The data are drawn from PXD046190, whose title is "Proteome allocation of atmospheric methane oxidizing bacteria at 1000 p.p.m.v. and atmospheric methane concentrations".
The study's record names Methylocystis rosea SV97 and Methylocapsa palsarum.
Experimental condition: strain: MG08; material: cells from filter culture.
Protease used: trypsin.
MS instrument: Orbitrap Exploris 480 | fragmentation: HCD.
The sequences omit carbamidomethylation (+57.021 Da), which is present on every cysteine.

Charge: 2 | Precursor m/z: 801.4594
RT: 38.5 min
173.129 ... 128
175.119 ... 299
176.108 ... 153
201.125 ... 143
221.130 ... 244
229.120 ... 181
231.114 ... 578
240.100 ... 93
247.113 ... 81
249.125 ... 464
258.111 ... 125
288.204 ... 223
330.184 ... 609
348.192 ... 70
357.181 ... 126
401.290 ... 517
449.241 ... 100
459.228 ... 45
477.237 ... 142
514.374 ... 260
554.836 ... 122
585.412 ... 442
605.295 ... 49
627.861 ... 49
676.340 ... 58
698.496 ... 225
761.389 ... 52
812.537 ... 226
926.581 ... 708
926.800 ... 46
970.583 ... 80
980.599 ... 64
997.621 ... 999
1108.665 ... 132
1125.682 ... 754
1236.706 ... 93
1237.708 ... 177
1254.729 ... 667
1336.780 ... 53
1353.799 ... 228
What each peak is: {"175.12": "y1", "288.20": "y2", "401.29": "y3", "514.37": "y4", "585.41": "y5", "698.50": "y6", "812.54": "y7", "926.58": "y8", "997.62": "y9", "1125.68": "y10", "1254.73": "y11", "627.86": "y11(2+)", "1353.80": "y12", "249.13": "b2", "348.19": "b3", "477.24": "b4", "605.30": "b5", "676.34": "b6", "980.60": "y9-17", "1108.67": "y10-17", "554.84": "y10-17(2+)", "1236.71": "y11-18", "1237.71": "y11-17", "1336.78": "y12-17", "231.11": "b2-18", "330.18": "b3-18", "459.23": "b4-18", "221.13": "a2", "449.24": "a4", "173.13": "int(TV-28)", "201.13": "int(TV)", "229.12": "int(VE)", "240.10": "int(EQ-18)", "258.11": "int(EQ)", "357.18": "int(VEQ)"}
Best hit: FTVEQANNLAILLR (99%)
PTMs: none
Explained intensity: 96%
Bond coverage: 12 of 13
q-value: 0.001
Species: Methylocystis rosea
Order not fixed by the main ion series: F1-T2